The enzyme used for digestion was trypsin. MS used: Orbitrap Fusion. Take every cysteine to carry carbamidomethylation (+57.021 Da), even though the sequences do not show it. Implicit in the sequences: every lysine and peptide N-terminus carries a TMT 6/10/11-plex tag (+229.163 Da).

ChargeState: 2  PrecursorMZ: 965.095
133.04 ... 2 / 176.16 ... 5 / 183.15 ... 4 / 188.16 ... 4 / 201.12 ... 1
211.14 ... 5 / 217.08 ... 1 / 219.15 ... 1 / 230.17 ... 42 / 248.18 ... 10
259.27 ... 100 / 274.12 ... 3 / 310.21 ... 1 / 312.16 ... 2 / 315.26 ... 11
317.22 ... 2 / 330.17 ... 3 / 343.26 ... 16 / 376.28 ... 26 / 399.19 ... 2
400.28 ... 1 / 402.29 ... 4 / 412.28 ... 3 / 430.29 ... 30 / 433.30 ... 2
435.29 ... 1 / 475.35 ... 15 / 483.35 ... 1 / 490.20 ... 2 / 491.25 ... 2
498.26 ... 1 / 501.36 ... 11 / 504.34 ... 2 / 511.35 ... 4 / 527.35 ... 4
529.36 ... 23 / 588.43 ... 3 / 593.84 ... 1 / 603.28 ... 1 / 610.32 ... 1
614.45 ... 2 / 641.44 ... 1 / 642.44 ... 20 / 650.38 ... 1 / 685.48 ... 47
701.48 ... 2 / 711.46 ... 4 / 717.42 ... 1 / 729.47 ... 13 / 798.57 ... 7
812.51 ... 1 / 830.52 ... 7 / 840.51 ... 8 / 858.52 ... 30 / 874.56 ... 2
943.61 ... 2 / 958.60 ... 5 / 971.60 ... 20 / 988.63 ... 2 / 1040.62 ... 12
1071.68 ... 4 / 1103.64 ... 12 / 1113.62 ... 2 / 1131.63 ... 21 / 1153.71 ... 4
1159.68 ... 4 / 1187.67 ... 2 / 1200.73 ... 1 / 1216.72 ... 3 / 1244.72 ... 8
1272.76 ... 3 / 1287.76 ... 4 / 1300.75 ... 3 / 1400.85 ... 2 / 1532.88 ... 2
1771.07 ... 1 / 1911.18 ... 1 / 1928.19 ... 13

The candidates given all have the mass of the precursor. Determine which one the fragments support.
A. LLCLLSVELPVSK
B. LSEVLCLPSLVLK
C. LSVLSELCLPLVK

C, i.e. LSVLSELCLPLVK. Number of matched b and y ions: 3 for A, 4 for B and 19 for C.

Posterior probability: 0.99
What each peak is: 133.04 (Imm-C(cam)), 183.15 (LP-CO internal), 201.12 (LS internal), 211.14 (LP internal), 217.08 (SE internal), 230.17 (tag ion), 274.12 (LC internal), 310.21 (PLV internal), 312.16 (LSE-H2O internal), 315.26 (a1), 330.17 (LSE internal), 343.26 (b1), 376.28 (y1), 402.29 (a2), 412.28 (b2-H2O), 430.29 (b2), 475.35 (y2), 490.20 (SELC internal), 501.36 (a3), 511.35 (b3-H2O), 529.36 (b3), 588.43 (y3), 614.45 (a4), 642.44 (b4), 685.48 (y4), 701.48 (a5), 711.46 (b5-H2O), 729.47 (b5), 798.57 (y5), 830.52 (a6), 840.51 (b6-H2O), 858.52 (b6), 943.61 (a7), 958.60 (y6), 971.60 (b7), 1071.68 (y7), 1103.64 (a8), 1113.62 (b8-H2O), 1131.63 (b8), 1200.73 (y8), 1216.72 (a9), 1244.72 (b9), 1287.76 (y9), 1400.85 (y10)